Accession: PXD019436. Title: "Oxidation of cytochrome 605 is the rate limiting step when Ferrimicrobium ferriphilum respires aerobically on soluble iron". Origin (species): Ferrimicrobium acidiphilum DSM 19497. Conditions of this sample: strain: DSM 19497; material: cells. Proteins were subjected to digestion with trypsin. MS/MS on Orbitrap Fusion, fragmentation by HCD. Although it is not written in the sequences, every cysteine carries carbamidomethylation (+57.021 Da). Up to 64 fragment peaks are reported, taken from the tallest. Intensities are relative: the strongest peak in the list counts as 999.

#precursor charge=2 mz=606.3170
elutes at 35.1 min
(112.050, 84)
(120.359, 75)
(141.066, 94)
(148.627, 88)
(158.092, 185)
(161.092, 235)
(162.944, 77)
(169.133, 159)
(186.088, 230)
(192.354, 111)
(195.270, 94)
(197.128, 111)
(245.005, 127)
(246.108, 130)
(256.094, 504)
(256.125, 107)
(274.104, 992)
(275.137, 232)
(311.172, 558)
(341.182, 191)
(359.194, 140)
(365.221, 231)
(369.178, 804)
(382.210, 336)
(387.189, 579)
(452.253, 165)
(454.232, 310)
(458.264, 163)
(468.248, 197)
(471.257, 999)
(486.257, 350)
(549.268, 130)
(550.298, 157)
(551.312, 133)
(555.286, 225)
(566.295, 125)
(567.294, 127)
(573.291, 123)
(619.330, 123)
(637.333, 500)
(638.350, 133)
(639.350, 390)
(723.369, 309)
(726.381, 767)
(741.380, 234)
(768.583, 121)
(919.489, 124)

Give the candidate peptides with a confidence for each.
DGTLVSPAPVNAA - 99%

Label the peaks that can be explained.
int(NA-CO) 158.09, y2 161.09, int(PV-CO) 169.13, int(NA) 186.09, int(PV) 197.13, a3 246.11, b3-H2O 256.09, b3 274.10, y3 275.14, int(PVN) 311.17, a4 359.19, int(PAPV) 365.22, b4-H2O 369.18, int(APVN) 382.21, b4 387.19, y5-NH3 454.23, a5 458.26, b5-H2O 468.25, y5 471.26, b5 486.26, int(PAPVNA) 550.30, b6 573.29, y7 639.35, b8-H2O 723.37, y8 726.38, b8 741.38, b10-H2O 919.49